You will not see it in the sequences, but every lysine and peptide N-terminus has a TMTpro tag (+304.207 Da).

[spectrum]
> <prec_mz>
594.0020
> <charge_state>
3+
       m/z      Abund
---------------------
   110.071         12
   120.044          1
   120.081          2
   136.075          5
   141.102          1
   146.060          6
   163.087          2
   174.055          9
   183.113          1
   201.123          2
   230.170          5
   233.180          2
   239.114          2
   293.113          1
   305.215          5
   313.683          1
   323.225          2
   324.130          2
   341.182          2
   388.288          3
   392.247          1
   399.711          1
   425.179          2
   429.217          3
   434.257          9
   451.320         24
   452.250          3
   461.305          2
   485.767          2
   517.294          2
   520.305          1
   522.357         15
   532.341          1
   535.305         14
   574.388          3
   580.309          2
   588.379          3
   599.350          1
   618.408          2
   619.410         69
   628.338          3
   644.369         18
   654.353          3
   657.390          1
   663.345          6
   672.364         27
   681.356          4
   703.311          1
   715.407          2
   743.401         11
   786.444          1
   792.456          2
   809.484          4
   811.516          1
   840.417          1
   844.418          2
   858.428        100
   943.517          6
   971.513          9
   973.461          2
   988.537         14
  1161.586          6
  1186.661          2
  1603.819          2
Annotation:
mz,ion
451.320,y1
522.357,y2
619.410,y3
809.484,y4
434.257,b1
535.305,b2
672.364,b3
743.401,b4
858.428,b5
971.513,b6
1161.586,b7
792.456,y4-NH3
517.294,b2-H2O
654.353,b3-H2O
840.417,b5-H2O
644.369,a3
715.407,a4
943.517,a6
239.114,internal-TH
324.130,internal-HAD
425.179,internal-THAD
110.071,Imm-H
305.215,tag ion
Sequences that fit: {"ETHADLW[+3.9949]PAK": "probable"}
Modified residues: oxidation to kynurenine on W7
Chemical formula: C68[13C]14H128N16[15N]4O23
Matched intensity: 76%
Bond coverage: 9 of 9
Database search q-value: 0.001
Observed mass: 1778.984 Da
Residues the ladder does not order: none

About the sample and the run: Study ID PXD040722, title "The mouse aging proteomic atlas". The analysed material came from Mus musculus. Conditions of this sample: strain: C57BL/6J; genotype: wild type; mixed in run: ages 6, 15, 24 and 30 months. The digestion used trypsin. Data acquired on Orbitrap Fusion Lumos.